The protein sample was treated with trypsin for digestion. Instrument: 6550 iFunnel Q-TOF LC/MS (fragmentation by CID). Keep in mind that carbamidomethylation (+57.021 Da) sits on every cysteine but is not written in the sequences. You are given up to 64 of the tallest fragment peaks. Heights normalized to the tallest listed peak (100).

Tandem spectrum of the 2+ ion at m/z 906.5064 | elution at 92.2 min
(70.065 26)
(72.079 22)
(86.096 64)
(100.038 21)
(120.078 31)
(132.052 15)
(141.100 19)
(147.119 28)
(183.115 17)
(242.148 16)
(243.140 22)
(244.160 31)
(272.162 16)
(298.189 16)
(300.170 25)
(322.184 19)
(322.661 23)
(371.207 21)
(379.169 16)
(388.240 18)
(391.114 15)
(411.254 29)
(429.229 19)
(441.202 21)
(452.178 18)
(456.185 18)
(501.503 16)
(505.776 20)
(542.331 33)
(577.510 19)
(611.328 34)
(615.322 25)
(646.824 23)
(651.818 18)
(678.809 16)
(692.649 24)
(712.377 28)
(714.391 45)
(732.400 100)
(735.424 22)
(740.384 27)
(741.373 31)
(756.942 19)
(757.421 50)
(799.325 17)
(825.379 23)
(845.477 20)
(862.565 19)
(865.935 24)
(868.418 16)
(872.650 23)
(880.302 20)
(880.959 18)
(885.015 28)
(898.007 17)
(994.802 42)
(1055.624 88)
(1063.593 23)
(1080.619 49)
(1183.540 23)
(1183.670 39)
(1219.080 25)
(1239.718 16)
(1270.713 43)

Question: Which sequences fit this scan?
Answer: LWAK(+43.01)SGAPLIPLAEFR
Conf.: 90%

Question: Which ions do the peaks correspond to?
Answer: 70.065 = immonium P | 86.096 = immonium L/I | 120.078 = immonium F | 300.170 = b2 | 322.184 = y2 | 371.207 = b3 | 611.328 = b5-H2O | 714.391 = y6-H2O | 732.400 = y6 | 845.477 = y7 | 898.007 = precursor-NH3²⁺ | 1055.624 = y9 | 1063.593 = b10-NH3 | 1080.619 = b10 | 1183.670 = y11 | 1270.713 = y12